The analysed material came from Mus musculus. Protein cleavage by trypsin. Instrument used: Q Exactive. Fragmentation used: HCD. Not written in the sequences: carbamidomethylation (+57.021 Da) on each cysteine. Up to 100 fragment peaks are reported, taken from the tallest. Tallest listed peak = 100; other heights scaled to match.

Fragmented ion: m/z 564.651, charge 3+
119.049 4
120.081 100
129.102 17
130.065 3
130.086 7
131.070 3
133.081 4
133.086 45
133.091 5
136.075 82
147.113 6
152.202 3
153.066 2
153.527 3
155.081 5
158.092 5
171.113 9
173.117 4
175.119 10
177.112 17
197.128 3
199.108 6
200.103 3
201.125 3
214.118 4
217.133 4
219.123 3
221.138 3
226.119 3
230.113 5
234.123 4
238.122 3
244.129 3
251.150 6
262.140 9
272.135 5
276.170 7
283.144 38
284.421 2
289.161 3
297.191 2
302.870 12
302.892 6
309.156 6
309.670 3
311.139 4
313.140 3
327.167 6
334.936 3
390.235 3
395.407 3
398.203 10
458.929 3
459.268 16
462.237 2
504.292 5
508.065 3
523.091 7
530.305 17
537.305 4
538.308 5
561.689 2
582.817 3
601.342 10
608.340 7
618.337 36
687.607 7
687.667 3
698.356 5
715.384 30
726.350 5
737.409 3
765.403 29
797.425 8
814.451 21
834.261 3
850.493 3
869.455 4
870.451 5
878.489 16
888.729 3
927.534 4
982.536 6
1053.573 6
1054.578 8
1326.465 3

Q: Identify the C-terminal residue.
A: Arginine (R)

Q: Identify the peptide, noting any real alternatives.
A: HLGPVNFLVNAAGINR
Conf.: 99%

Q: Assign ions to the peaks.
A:
175.12: y1
289.16: y2
459.27: y4
530.31: y5
601.34: y6
715.38: y7
814.45: y8
927.53: y9
251.15: b2
504.29: b5
618.34: b6
309.67: b6^2
765.40: b7
878.49: b8
158.09: y1-NH3
272.14: y2-NH3
698.36: y7-NH3
797.43: y8-NH3
608.34: b12-H2O^2
737.41: a7
850.49: a8
155.08: internal GP
171.11: internal LG
197.13: internal PV
200.10: internal AAG
214.12: internal VN
120.08: imm(F)